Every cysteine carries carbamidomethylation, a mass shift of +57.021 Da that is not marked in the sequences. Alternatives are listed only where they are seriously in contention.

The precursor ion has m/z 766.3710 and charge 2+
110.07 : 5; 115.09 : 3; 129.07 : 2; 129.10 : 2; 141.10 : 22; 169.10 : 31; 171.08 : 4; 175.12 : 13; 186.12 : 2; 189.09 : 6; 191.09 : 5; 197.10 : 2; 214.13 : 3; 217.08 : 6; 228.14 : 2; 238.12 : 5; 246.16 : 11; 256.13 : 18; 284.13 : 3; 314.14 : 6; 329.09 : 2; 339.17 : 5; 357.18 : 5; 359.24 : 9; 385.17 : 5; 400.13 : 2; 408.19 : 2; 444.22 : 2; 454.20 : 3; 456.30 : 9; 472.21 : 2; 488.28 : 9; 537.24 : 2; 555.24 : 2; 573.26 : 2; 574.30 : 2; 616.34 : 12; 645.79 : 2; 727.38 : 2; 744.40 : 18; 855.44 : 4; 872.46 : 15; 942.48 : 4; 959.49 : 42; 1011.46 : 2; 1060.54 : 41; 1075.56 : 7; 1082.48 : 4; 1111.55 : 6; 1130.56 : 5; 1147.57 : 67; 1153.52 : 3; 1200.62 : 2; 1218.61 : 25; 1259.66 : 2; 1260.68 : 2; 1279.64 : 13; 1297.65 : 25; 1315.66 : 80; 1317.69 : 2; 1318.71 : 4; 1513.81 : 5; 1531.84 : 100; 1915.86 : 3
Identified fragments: 175.12 is y1 +R, 246.16 is y2 +A, 359.24 is y3 +I, 488.28 is y4 +E, 616.34 is y5 +Q, 744.40 is y6 +Q, 872.46 is y7 +Q, 959.49 is y8 +S, 1060.54 is y9 +T, 1147.57 is y10 +S, 574.30 is y10^2, 1218.61 is y11 +A, 1315.66 is y12 +P, 217.08 is b2 +TD, 314.14 is b3 +P, 385.17 is b4 +A, 472.21 is b5 +S, 855.44 is y7-17, 1130.56 is y10-17, 1297.65 is y12-18, 454.20 is b5-18, 555.24 is b6-18, 189.09 is a2, 357.18 is a4, 141.10 is internal-PA-28, 169.10 is internal-PA, 238.12 is internal-PAS-18, 256.13 is internal-PAS, 284.13 is internal-DPA
Rank 1: TDPASTSQQQEIAR
Probability: 99%
Formula: C61H102N20O26
Error: +0.0 ppm
Bond coverage: 12 of 13
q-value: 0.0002
Observed mass: 1530.727 Da

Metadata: Species of origin: Streptomyces rimosus subsp. rimosus. Proteolysis: trypsin. Measured on Q Exactive HF. Fragments with a clear isotope pattern were recalculated as singly charged ions.